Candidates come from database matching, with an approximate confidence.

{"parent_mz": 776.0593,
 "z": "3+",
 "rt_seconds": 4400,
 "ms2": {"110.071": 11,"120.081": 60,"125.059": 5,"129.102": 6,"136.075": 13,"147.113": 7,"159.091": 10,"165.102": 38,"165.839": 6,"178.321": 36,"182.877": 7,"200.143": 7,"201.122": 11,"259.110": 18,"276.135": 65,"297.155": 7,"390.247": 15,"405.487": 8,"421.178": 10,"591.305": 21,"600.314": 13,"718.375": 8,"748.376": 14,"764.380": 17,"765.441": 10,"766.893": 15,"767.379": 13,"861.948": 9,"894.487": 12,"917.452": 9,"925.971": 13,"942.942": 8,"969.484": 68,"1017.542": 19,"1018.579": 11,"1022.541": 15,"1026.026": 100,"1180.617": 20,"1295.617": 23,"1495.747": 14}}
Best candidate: FQISQNLSLDGTQEFLDSRK (confidence 0.99)
Modifications: none | Elemental formula: C101H160N28O35 | Monoisotopic mass: 2325.1601 Da | Share of listed intensity explained: 58% | Cleavages seen: 9 of 19 | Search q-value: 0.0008 | Residues whose order the peaks leave open: F1-Q2, N6-L7, S8-L9, D10-T12, Q13-D17, S18-R19
Annotated peaks:
- 147.113: y1 +K
- 390.247: y3 +SR
- 1022.541: y8
- 1295.617: y11 +DGT
- 1495.747: y13 +SL
- 748.376: y13++
- 861.948: y15++ +NL
- 925.971: y16++ +Q
- 969.484: y17++ +S
- 1026.026: y18++ +I
- 276.135: b2 +FQ
- 129.102: y1-H2O
- 917.452: y16-NH3++
- 259.110: b2-NH3
- 201.122: internal IS
- 120.081: F immonium

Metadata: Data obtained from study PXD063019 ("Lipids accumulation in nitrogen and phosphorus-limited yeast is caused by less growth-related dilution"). Species in the dataset: Yarrowia lipolytica and Rhodotorula toruloides. Sample conditions: strain: IFO0880; material: cells; method: label-free data-dependent acquisition, Orbitrap Fusion Lumos. The proteins underwent trypsin digestion. The experiment used HCD for fragmentation.